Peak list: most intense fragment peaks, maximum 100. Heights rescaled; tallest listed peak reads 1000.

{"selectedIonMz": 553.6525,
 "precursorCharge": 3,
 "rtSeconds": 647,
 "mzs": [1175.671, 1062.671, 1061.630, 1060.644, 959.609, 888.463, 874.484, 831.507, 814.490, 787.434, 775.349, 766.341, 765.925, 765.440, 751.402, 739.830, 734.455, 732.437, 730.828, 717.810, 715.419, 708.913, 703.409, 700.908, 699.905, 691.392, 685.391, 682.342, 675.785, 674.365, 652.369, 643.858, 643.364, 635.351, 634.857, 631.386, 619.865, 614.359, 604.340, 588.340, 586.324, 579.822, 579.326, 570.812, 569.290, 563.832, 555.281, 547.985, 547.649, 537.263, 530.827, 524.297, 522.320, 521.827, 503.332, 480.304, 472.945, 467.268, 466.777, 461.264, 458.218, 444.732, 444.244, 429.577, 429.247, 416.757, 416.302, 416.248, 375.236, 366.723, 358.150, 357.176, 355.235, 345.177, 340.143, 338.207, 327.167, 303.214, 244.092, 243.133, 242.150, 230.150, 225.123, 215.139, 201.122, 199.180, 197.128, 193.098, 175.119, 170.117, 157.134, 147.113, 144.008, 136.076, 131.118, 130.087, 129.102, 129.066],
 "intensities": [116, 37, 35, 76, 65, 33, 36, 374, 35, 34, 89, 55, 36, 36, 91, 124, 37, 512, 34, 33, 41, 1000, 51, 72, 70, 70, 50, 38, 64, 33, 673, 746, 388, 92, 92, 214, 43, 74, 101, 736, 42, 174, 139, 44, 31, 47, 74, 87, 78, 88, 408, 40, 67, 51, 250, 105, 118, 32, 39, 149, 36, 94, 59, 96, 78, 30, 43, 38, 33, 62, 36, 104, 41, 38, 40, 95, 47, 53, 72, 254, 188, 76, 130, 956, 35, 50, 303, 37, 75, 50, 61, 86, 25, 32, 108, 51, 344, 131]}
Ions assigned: 147.113 -> y1, 303.214 -> y2, 416.302 -> y3, 503.332 -> y4, 631.386 -> y5, 732.437 -> y6, 366.723 -> y6++, 831.507 -> y7, 416.248 -> y7++, 959.609 -> y8, 480.304 -> y8++, 1060.644 -> y9, 530.827 -> y9++, 1175.671 -> y10, 588.340 -> y10++, 652.369 -> y11++, 708.913 -> y12++, 472.945 -> y12+++, 243.133 -> b2, 129.102 -> y1-H2O, 130.087 -> y1-NH3, 614.359 -> y5-NH3, 715.419 -> y6-NH3, 814.490 -> y7-NH3, 521.827 -> y9-H2O++, 522.320 -> y9-NH3++, 579.326 -> y10-H2O++, 579.822 -> y10-NH3++, 643.364 -> y11-H2O++, 643.858 -> y11-NH3++, 699.905 -> y12-H2O++, 225.123 -> b2-H2O, 338.207 -> b3-H2O, 682.342 -> b6-H2O, 215.139 -> a2, 547.649 -> precursor-H2O+++, 547.985 -> precursor-NH3+++, 201.122 -> internal VT, 230.150 -> internal TK, 242.150 -> internal LQ, 244.092 -> internal QD, 327.167 -> internal DTK-H2O, 345.177 -> internal DTK, 355.235 -> internal ILQ, 357.176 -> internal LQD, 444.244 -> internal DTKV
Sequence: EILQDTKVTQSLRK (prob. 0.99)
PTMs: none; Theoretical neutral mass: 1657.9363 Da; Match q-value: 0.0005; Observed mass: 1657.936 Da; Order taken from the database: E1-I2

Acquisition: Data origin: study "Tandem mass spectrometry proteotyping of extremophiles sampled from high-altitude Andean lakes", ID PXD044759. Cells grown in liquid culture; proteins loaded on SP3 beads, reduced, alkylated and trypsin-digested; peptides analysed by shotgun LC-MS/MS on a Q Exactive HF. Digestion of the proteins employed trypsin. The instrument was Q Exactive HF.